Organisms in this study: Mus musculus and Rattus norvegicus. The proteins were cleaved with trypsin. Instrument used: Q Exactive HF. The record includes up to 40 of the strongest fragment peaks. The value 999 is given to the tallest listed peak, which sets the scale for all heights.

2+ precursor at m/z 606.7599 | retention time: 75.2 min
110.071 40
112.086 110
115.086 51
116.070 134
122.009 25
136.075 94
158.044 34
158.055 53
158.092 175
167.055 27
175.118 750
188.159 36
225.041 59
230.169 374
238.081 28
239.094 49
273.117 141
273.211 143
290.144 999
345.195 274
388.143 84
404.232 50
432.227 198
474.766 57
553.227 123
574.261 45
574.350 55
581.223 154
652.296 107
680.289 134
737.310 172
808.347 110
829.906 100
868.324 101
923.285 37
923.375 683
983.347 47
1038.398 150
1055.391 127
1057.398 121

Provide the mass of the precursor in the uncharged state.
Neutral mass: 1211.505 Da; formula: (m/z − 1.00728) × 2.

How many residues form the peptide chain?
The peptide is 9 residues long.

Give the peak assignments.
m/z 175.118: y1 +R
m/z 290.144: y2 +D
m/z 868.324: y8
m/z 345.195: b1 +[TMT6plex]-D
m/z 432.227: b2 +S
m/z 581.223: b3 +C[Methylthio]
m/z 680.289: b4 +V
m/z 737.310: b5 +G
m/z 808.347: b6 +A
m/z 923.375: b7 +D
m/z 1038.398: b8 +D
m/z 158.092: y1-NH3
m/z 273.117: y2-NH3
m/z 388.143: y3-NH3
m/z 404.232: a2
m/z 553.227: a3
m/z 652.296: a4
m/z 112.086: imm(R-NH3)
m/z 230.169: intact tag

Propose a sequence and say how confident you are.
[TMT6plex]-DSC[Methylthio]VGADDR
Estimated confidence: 99%

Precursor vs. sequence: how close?
Using the theoretical m/z of 606.7630, one obtains an error of -5.0 ppm.

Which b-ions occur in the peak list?
b1, b2, b3, b4, b5, b6, b7 and b8.